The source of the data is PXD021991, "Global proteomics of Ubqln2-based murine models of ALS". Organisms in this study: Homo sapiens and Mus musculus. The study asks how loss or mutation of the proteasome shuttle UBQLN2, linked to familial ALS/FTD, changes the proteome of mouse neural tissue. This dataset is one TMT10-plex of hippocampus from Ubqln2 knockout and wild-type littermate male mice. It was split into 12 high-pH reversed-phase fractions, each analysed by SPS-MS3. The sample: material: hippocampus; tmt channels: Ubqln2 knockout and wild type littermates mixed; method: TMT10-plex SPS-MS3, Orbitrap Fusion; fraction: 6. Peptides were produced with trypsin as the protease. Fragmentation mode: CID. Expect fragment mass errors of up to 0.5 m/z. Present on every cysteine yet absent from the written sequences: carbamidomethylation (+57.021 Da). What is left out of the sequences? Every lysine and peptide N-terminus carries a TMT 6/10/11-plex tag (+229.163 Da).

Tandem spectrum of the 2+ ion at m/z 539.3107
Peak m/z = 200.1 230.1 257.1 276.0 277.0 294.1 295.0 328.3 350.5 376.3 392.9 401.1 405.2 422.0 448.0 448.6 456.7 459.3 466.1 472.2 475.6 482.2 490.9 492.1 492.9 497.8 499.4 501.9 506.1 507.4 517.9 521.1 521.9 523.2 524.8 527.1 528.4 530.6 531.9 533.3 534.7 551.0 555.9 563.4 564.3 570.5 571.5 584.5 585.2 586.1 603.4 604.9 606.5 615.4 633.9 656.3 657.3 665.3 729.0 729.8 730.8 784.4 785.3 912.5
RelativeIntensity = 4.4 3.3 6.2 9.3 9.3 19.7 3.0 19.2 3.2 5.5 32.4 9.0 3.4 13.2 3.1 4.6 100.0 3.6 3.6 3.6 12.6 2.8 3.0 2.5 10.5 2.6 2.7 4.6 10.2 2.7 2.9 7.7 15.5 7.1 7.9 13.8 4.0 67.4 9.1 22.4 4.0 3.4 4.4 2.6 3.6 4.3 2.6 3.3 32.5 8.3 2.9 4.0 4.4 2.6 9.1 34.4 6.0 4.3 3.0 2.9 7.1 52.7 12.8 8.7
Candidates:
1. ELLAQQF (0.98)
Mods: only the fixed ones; Formula: C47[13C]4H81N10[15N]O14; Calculated monoisotopic mass: 1076.6069 Da; Error: -0.0 ppm; Backbone bonds with an ion: 5 of 6; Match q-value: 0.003; Peptide ends: one end was not made by the enzyme; Residues whose order the peaks leave open: E1-L2
Fragment annotation:
y(2)-H2O: 276.0
y(2)-NH3: 277.0
y(2): 294.1
y(3): 422.0
b(2): 472.2
parent-H2O(2+): 530.6
b(3): 585.2
b(3) isotope: 586.1
b(4): 656.3
b(4) isotope: 657.3
b(5): 784.4
b(5) isotope: 785.3
b(6): 912.5